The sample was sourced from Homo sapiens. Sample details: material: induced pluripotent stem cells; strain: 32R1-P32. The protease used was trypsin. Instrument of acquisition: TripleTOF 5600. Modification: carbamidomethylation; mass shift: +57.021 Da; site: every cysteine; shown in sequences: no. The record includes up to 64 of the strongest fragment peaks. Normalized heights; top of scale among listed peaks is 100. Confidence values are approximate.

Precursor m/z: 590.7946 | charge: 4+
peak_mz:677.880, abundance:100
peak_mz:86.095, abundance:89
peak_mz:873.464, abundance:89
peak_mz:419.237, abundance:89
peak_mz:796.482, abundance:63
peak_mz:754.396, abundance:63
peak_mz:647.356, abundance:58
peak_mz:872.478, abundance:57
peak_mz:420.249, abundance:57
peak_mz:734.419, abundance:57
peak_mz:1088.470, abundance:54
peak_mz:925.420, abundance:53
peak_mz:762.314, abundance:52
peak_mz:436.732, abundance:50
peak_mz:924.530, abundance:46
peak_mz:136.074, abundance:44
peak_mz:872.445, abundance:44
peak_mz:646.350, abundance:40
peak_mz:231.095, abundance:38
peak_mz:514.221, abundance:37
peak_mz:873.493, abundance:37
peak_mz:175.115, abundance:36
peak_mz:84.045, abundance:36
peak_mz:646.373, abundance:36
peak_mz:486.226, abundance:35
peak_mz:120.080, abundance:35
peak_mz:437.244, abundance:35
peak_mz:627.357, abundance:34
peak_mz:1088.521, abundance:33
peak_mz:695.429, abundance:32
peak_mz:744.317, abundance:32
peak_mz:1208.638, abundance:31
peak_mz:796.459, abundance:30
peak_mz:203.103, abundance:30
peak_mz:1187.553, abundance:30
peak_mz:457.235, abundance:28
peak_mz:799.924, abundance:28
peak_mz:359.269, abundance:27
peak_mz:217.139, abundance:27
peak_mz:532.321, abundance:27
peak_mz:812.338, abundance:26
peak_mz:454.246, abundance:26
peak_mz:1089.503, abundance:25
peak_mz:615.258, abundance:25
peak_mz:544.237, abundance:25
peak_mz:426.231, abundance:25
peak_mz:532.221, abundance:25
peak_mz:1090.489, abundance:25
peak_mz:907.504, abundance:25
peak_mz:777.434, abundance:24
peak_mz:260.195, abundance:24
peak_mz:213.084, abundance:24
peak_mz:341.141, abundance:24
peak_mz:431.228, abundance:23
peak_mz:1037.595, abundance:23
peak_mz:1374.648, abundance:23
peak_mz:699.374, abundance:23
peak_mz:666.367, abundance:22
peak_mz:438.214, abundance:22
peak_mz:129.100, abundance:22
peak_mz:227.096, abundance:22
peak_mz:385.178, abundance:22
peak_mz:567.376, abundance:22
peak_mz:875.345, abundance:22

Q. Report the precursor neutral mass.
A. M = (m/z − 1.00728) × 4 = 2359.149 Da.

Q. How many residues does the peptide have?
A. The peptide has 21 residues.

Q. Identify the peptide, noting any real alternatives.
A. TEETATEMLTSELQTQAHVIK (prob. 0.99)

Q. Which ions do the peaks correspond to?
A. imm. E-H2O 84.05 | imm. L/I 86.10 | a(2) 203.10 | b(2)-H2O 213.08 | b(2) 231.10 | y(2) 260.20 | y(3) 359.27 | y(8)-NH3++ 454.25 | b(5)-H2O 514.22 | b(5) 532.22 | b(6)-H2O 615.26 | y(11)++ 627.36 | y(12)++ 677.88 | y(6) 695.43 | y(13)++ 734.42 | b(7)-H2O 744.32 | b(7) 762.31 | y(7) 796.46 | y(14)++ 799.92 | b(8)-H2O 875.35 | y(8)-NH3 907.50 | y(8) 924.53 | y(9) 1037.60